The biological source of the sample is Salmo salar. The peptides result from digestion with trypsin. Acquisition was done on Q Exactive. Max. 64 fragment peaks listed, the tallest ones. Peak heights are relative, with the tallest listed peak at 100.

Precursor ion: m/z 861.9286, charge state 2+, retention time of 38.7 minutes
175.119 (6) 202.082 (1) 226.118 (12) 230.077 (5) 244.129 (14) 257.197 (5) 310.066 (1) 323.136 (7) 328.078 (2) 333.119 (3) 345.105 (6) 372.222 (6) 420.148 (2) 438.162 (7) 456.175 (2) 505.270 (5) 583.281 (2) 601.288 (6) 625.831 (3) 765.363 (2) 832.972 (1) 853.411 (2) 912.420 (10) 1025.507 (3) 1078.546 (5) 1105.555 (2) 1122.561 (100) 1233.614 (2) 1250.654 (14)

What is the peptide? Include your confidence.
* DNDKKPIFMETTQR (prob. 0.99)

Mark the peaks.
y1 175.119
a2 202.082
b2 230.077
int. DK 244.129
int. KK 257.197
b3-NH3 328.078
b3 345.105
int. DKK 372.222
b4-NH3 456.175
y4 505.270
b5-H2O 583.281
b5 601.288
y10++ 625.831
precursor-NH3++ 853.411
y7 912.420
y8 1025.507
y9 1122.561
y10 1250.654

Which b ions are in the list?
b2, b3 and b5.